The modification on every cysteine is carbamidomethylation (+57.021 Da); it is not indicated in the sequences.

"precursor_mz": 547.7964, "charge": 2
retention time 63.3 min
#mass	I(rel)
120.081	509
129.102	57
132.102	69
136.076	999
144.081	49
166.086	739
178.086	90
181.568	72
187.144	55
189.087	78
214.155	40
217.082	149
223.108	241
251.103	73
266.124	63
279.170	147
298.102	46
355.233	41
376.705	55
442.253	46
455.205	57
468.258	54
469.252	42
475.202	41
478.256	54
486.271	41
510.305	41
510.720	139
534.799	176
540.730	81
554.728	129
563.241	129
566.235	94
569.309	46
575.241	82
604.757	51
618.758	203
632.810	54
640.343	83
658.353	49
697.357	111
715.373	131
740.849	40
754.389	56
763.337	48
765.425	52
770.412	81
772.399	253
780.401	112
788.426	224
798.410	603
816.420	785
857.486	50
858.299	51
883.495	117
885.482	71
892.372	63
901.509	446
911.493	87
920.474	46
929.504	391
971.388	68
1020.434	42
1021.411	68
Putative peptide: ESIRTAGTLF [firm, 99%]
Chemical formula: C48H79N13O16; Monoisotopic mass: 1093.5768 Da; Mass error: +1.3 ppm; Intensity explained: 51%; Precursor neutral mass: 1093.578 Da
Matched peaks: y1 166.086 | y2 279.170 | y7 765.425 | b2 217.082 | b4 486.271 | b6 658.353 | b7 715.373 | b8 816.420 | b9 929.504 | b4-H2O 468.258 | b5-H2O 569.309 | b6-H2O 640.343 | b7-H2O 697.357 | b8-H2O 798.410 | b9-H2O 911.493 | a2 189.087 | a8 788.426 | a9 901.509 | Imm-F 120.081

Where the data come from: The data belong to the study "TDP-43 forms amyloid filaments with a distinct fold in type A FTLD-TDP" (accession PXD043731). This sample is of Homo sapiens origin. Digestion: chymotrypsin. The peptide ions were fragmented by HCD; the mass spectrometer was Orbitrap Eclipse.